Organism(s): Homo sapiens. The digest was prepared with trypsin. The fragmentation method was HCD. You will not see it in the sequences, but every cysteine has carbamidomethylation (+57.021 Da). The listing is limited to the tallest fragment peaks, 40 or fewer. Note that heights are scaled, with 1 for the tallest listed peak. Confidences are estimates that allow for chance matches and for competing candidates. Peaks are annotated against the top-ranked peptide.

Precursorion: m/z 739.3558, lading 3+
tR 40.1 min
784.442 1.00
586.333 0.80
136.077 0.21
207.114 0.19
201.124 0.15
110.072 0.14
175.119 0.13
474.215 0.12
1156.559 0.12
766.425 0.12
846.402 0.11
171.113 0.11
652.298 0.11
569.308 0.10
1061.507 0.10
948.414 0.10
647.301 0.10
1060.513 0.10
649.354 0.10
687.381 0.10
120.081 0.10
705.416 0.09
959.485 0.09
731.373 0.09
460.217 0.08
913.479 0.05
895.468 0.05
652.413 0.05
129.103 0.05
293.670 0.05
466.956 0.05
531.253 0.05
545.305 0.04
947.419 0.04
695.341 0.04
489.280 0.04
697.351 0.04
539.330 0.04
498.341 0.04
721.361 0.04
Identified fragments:
mz,ion
110.07,immonium H
120.08,immonium F
136.08,immonium Y
171.11,int. LG
175.12,y1
207.11,a2
293.67,y5^2
474.22,b7^2
489.28,y4
569.31,y5-NH3
586.33,y5
647.30,b5
652.30,b11^2
687.38,y6
766.43,y7-H2O
784.44,y7
895.47,y8-H2O
913.48,y8
947.42,b7
1060.51,b8
1061.51,b8 iso1
1156.56,y11
Best match: SFFHQHYLGGQ[+0.9840]EPTPSNIR
Assignment confidence: secure
Calculated monoisotopic mass: 2215.0447 Da
Mass error: +0.4 ppm
Explained intensity: 76%
Cleavages seen: 9 of 18
From protein: Large proline-rich protein BAG6 (BAG6, P46379)
Position in protein: 787-805